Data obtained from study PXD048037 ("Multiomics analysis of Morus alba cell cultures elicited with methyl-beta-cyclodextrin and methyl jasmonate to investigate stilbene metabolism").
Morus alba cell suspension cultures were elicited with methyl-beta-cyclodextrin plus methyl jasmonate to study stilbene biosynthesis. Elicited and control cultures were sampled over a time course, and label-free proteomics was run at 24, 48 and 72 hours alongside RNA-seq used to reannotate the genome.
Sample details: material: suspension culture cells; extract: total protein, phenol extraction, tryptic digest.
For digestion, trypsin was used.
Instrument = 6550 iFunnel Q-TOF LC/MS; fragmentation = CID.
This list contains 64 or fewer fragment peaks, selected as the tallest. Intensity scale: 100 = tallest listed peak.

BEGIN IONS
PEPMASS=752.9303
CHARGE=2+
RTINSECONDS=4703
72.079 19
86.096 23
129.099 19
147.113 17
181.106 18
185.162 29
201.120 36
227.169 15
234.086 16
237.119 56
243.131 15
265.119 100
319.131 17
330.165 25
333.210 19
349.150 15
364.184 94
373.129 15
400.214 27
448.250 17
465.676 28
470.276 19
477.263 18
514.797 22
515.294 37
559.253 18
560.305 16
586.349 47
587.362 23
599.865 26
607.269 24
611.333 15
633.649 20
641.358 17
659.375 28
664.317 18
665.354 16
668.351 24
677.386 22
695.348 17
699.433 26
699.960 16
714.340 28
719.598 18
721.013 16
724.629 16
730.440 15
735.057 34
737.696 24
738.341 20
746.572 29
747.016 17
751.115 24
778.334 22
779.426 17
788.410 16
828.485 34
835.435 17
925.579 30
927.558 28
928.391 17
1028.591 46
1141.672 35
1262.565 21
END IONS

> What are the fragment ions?
y1 +K (147.113); y3 +SV (333.210); y6 +PGV (586.349); y7 +I (699.433); y8 +E (828.485); y9 +V (927.558); y10 +T (1028.591); y10^2 (514.797); y11 +I (1141.672); b2 +TY (265.119); b3 +V (364.184); b4 +I (477.263); b6 +TV (677.386); b5-H2O (560.305); b6-H2O (659.375); b7-H2O (788.410); a2 (237.119); TV internal (201.120); EI internal (243.131); TVE internal (330.165); immonium V (72.079); immonium L/I (86.096)

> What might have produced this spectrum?
1. TYVITVEIPGVSVK: fairly high

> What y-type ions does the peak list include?
y1, y3, y6, y7, y8, y9, y10 and y11.

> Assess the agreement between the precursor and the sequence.
Taking 752.9347 as the calculated m/z, the error equals -5.8 ppm.

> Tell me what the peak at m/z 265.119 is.
mz=265.119; ion=b2; description=the first 2 residues (TY), charge 1+